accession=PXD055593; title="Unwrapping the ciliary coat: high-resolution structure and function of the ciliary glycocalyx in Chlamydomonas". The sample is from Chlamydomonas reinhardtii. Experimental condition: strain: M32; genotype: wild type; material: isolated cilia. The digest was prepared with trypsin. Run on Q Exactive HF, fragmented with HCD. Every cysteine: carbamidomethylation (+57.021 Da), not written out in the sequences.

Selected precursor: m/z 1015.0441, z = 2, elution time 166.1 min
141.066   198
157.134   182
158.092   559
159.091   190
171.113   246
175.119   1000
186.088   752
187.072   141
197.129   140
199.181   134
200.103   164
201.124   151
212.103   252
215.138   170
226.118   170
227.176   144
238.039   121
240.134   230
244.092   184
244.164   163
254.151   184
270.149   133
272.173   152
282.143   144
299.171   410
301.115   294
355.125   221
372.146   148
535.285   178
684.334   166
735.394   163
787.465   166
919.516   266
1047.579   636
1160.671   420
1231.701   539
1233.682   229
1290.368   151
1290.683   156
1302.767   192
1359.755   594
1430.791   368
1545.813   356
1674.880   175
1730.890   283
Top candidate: NALGQDAGAALGAALSLSSSVR
Estimated confidence: firm
PTMs: none | Error: +6.7 ppm
Matched peaks:
- a2, 158.092
- int(LG), 171.113
- y1, 175.119
- b2, 186.088
- int(DA), 187.072
- int(AGA), 200.103
- int(LS), 201.124
- int(QD), 244.092
- b3-17, 282.143
- b3, 299.171
- int(GQD), 301.115
- y5, 535.285
- y7, 735.394
- y9, 919.516
- y11, 1047.579
- y12, 1160.671
- y13, 1231.701
- y15, 1359.755
- y16, 1430.791
- y17, 1545.813
- y19, 1730.890